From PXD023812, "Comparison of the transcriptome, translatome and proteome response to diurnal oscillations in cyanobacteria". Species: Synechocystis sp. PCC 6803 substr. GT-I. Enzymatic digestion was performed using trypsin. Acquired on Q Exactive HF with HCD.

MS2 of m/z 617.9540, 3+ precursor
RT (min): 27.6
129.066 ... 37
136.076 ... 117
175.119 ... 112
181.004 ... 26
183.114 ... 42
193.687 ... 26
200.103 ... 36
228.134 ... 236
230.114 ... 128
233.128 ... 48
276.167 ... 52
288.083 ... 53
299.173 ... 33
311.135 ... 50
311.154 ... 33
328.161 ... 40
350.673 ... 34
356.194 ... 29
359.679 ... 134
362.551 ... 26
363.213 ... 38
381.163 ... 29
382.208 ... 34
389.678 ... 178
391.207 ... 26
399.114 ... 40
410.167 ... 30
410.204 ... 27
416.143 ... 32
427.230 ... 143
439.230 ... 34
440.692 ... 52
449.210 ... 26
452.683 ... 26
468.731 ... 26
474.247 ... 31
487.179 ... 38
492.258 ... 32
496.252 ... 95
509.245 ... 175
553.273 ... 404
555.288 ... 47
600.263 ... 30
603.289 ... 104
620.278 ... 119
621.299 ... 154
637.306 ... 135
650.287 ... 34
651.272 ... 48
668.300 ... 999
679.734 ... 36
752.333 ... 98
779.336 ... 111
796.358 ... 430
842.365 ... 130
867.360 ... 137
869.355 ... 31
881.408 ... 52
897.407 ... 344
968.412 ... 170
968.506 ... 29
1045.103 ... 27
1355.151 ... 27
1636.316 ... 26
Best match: GAVQAQGDDITQN[Deamidated]GGYTR
Probability correct: 0.99
Other candidates: none close
Mods: deamidation on N13; Molecular formula: C75H118N24O31; Calculated mass: 1850.8395 Da; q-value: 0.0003; From protein: Slr1032 protein (slr1032, P73142); Species: Synechocystis sp.
Ions assigned:
129.066 ... 37 <b2>
136.076 ... 117 <imm Y>
175.119 ... 112 <y1>
181.004 ... 26 <?>
183.114 ... 42 <?>
193.687 ... 26 <?>
200.103 ... 36 <internal-QA>
228.134 ... 236 <b3>
230.114 ... 128 <internal-TQ>
233.128 ... 48 <?>
276.167 ... 52 <y2>
288.083 ... 53 <internal-GDD>
299.173 ... 33 <internal-AVQ>
311.135 ... 50 <?>
311.154 ... 33 <?>
328.161 ... 40 <internal-QAQ>
350.673 ... 34 <?>
356.194 ... 29 <b4>
359.679 ... 134 <?>
362.551 ... 26 <?>
363.213 ... 38 <?>
381.163 ... 29 <?>
382.208 ... 34 <?>
389.678 ... 178 <y7-H2O++>
391.207 ... 26 <?>
399.114 ... 40 <?>
410.167 ... 30 <?>
410.204 ... 27 <b5-NH3>
416.143 ... 32 <internal-QGDD>
427.230 ... 143 <b5>
439.230 ... 34 <y3>
440.692 ... 52 <y8-NH3++>
449.210 ... 26 <y8++>
452.683 ... 26 <?>
468.731 ... 26 <?>
474.247 ... 31 <?>
487.179 ... 38 <?>
492.258 ... 32 <?>
496.252 ... 95 <y4>
509.245 ... 175 <?>
553.273 ... 404 <y5>
555.288 ... 47 <b6>
600.263 ... 30 <?>
603.289 ... 104 <?>
620.278 ... 119 <?>
621.299 ... 154 <?>
637.306 ... 135 <?>
650.287 ... 34 <y6-H2O>
651.272 ... 48 <y6-NH3>
668.300 ... 999 <y6>
679.734 ... 36 <?>
752.333 ... 98 <?>
779.336 ... 111 <y7-NH3>
796.358 ... 430 <y7>
842.365 ... 130 <b9>
867.360 ... 137 <?>
869.355 ... 31 <?>
881.408 ... 52 <?>
897.407 ... 344 <y8>
968.412 ... 170 <?>
968.506 ... 29 <?>
1045.103 ... 27 <?>
1355.151 ... 27 <?>
1636.316 ... 26 <?>